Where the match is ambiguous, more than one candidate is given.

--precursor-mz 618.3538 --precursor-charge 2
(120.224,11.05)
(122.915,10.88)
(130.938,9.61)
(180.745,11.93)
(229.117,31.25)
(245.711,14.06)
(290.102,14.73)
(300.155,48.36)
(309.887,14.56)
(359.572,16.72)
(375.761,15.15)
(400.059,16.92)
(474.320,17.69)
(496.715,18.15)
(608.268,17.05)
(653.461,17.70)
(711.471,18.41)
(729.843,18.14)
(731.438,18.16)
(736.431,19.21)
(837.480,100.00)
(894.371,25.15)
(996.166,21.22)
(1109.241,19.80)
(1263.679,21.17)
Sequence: IDAVTFSTLIR
Match confidence: 0.90
Competing matches: none close
PTMs: none; Explained intensity: 36%; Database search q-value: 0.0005; Observed mass: 1234.693 Da
Fragment ions: [(229.117, "b2"), (300.155, "b3"), (736.431, "y6"), (837.480, "y7")]

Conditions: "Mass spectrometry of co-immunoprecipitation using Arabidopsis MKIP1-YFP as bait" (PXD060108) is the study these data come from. The sample under study is from Arabidopsis thaliana. Sample conditions: strain: Col-0; extract: anti-YFP co-immunoprecipitate. The sample was digested using trypsin. The mass spectrometer was Q Exactive. Multiply charged fragments may be listed at their singly charged m/z, since the data were charge-deconvoluted.